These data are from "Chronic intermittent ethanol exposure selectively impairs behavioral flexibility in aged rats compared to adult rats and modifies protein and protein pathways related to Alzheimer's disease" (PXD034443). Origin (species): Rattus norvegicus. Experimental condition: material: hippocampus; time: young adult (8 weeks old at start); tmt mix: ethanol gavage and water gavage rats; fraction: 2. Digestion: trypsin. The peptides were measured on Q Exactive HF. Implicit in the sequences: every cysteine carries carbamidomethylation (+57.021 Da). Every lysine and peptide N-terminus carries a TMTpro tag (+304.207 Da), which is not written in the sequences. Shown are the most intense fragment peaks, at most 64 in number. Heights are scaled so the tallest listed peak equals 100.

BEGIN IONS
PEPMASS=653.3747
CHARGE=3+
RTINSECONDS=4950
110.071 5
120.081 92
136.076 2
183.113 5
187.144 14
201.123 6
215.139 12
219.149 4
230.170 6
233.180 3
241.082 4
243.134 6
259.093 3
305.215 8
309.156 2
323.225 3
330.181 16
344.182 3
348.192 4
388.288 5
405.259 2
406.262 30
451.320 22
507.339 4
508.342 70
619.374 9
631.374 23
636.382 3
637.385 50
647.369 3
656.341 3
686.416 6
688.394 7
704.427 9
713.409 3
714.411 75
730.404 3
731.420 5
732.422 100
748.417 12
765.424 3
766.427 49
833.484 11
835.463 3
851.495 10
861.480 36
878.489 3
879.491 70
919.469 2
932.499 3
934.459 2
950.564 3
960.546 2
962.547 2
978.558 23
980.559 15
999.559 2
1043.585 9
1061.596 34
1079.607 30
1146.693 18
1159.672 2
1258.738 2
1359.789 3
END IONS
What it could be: {"TPAGTFVTLEEGK": "99%"}
PTMs: only the fixed ones
Formula: C76[13C]14H146N16[15N]4O27
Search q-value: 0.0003
Protein match: Nicotinamide phosphoribosyltransferase (Nampt, Q80Z29)
Residues: 435-447
Protein's organism: Rattus norvegicus
Peak labels:
y1: 451.320
y2: 508.342
y3: 637.385
y4: 766.427
y6: 980.559
b1: 406.262
b4: 631.374
b5: 732.422
b6: 879.491
b7: 978.558
b8: 1079.607
y3-H2O: 619.374
y4-H2O: 748.417
y6-H2O: 962.547
b5-H2O: 714.411
b6-H2O: 861.480
b7-H2O: 960.546
b8-H2O: 1061.596
a5: 704.427
a6: 851.495
a7: 950.564
precursor-H2O^3: 647.369
internal-VT-H2O: 183.113
internal-TL-CO: 187.144
internal-VT: 201.123
internal-TL: 215.139
internal-EE-H2O: 241.082
internal-LE: 243.134
internal-EE: 259.093
internal-TFV-H2O: 330.181
internal-TLE: 344.182
internal-TFV: 348.192
immonium F: 120.081
whole tag: 305.215